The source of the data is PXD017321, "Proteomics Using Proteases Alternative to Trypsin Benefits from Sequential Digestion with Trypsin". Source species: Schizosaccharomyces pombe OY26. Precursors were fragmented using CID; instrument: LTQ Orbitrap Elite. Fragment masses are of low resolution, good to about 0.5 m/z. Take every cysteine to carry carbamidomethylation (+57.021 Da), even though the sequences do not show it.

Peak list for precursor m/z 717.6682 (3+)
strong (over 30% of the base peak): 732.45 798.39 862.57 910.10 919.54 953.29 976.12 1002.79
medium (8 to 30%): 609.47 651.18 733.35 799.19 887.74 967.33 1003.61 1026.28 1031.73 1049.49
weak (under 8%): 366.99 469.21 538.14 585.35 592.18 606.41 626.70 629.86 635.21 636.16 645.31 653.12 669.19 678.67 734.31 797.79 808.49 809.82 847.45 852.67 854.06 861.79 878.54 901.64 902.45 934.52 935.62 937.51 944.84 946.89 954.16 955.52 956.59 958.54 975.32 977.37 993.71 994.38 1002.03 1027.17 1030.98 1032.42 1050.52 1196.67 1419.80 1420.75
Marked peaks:
606.41: b5
609.47: b10^2
653.12: b11^2
732.45: y6
733.35: y6 M+1
808.49: b7
847.45: y7
887.74: b15^2
934.52: y8
935.62: y8 M+1
953.29: b16^2
955.52: b8
956.59: b8 M+1
1002.79: b17^2
1049.49: y9
1050.52: y9 M+1
1196.67: y10
1419.80: b12
1420.75: b12 M+1
Sequences that fit:
- MQKFATTFFDSDPRTMVE: near certain
Modifications: none; Elemental formula: C95H143N23O30S2; Error: +0.7 ppm; Share of listed intensity explained: 36%; Bond coverage: 10 of 17; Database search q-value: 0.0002; Species: Schizosaccharomyces pombe; Measured neutral mass: 2149.983 Da; Residues the ladder does not order: M1-A5, P13-T15